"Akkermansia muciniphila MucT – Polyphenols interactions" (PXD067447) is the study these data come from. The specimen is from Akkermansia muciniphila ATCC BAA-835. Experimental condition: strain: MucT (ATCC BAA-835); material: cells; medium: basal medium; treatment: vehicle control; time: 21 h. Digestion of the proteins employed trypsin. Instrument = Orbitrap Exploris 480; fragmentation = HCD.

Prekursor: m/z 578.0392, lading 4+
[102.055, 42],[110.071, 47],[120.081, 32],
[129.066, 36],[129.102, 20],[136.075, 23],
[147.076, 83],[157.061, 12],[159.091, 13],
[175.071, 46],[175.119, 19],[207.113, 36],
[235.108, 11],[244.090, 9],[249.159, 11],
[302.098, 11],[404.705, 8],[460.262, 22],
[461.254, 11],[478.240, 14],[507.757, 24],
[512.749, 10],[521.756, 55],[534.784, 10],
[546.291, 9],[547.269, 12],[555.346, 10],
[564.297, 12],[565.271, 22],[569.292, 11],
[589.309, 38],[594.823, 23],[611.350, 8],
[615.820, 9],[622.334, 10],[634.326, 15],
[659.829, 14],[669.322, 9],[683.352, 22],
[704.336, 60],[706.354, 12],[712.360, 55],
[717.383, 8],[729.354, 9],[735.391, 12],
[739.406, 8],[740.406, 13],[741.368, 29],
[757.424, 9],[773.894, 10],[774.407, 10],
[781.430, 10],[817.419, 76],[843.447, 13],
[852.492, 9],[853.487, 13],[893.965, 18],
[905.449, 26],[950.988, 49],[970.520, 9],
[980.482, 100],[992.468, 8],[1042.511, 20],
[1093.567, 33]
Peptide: SSSFNTGRIEHLYLDEWVR, 0.99
PTMs: none; Elemental formula: C103H153N29O32; Precursor mass error: +1.8 ppm; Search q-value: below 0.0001; Source protein: GDP-mannose 4,6-dehydratase (gmd, B2URI9); Organism: Akkermansia muciniphila; Order not shown by the fragments: G7-E10, W17-V18
Fragment annotation:
immonium E: 102.055
immonium H: 110.071
immonium F: 120.081
immonium Y: 136.075
a2: 147.076
b2-H2O: 157.061
immonium W: 159.091
b2: 175.071
y1: 175.119
int SF-CO: 207.113
int SF: 235.108
b3-H2O: 244.090
y3: 460.262
y4: 589.309
y9^2: 615.820
y15^3: 634.326
y16^3: 683.352
y5: 704.336
y17^3: 712.360
y18^3: 741.368
y6: 817.419
y13^2: 843.447
y14^2: 893.965
y15^2: 950.988
y7: 980.482
y8: 1093.567